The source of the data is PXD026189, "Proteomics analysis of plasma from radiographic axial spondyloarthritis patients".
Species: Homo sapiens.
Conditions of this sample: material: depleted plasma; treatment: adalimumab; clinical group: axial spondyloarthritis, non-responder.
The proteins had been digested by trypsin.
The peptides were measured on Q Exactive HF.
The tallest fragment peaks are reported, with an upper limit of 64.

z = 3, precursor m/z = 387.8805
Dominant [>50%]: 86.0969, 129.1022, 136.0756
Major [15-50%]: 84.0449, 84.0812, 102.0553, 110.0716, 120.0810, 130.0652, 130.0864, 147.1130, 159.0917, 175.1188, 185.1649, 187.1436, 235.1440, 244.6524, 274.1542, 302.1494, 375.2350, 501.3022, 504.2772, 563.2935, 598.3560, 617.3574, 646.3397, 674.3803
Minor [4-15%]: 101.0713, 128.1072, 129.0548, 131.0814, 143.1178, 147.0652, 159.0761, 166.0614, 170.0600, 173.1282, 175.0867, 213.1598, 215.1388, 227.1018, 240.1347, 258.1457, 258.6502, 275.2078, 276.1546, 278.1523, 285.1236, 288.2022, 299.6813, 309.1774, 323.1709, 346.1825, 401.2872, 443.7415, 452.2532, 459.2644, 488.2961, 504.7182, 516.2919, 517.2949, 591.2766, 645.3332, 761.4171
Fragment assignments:
y1 +K: 147.1130
y2 +E: 276.1546
y4 +LQ: 517.2949
b5: 645.3332
b5(2+): 323.1709
b7(2+) +LQ: 443.7415
y1-18: 129.1022
y1-17: 130.0864
y2-18: 258.1457
y2-17(2+): 130.0652
imm. E-18: 84.0449
imm. K-17: 84.0812
imm. L/I: 86.0969
imm. Q: 101.0713
imm. E: 102.0553
Candidates, best first:
  KLKDC(cam)LQEK: 85%
  anything else: 15%
Modified residues: carbamidomethylation on C5; Elemental formula: C49H88N14O16S; Precursor mass error: -2.3 ppm; Bonds covered: 3 of 8; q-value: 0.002; Protein: Leucine-rich repeat and coiled-coil domain-containing protein 1 (LRRCC1, Q9C099); Position in protein: 828-836